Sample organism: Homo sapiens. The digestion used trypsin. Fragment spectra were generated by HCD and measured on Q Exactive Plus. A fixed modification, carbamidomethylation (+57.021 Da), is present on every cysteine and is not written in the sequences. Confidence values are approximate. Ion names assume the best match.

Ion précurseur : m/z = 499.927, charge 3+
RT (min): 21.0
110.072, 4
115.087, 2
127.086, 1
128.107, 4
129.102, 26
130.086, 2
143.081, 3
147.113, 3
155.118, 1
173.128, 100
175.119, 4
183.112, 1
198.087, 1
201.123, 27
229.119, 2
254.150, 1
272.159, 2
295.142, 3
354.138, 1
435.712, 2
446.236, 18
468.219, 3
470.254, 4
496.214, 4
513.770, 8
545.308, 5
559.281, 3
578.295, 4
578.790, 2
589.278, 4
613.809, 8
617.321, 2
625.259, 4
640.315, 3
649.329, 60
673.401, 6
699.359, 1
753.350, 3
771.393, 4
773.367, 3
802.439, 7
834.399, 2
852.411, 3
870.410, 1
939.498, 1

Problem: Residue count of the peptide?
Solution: The peptide has 14 residues.

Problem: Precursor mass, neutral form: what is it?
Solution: Multiplying (m/z − 1.00728) by 3 gives a neutral mass of 1496.759 Da.

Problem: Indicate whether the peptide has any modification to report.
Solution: The answer is no.

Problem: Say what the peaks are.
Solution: 175.12 = y1, 446.24 = y4, 545.31 = y5, 673.40 = y6, 802.44 = y7, 939.50 = y8, 470.25 = y8++, 513.77 = y9++, 578.30 = y10++, 613.81 = y11++, 649.33 = y12++, 201.12 = b2, 272.16 = b3, 559.28 = b6, 640.32 = y12-H2O++, 183.11 = b2-H2O, 254.15 = b3-H2O, 173.13 = a2, 115.09 = int. AA-CO, 143.08 = int. AA, 110.07 = immonium H

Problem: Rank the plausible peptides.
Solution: TVAAESHEKVPSSR, probability 0.99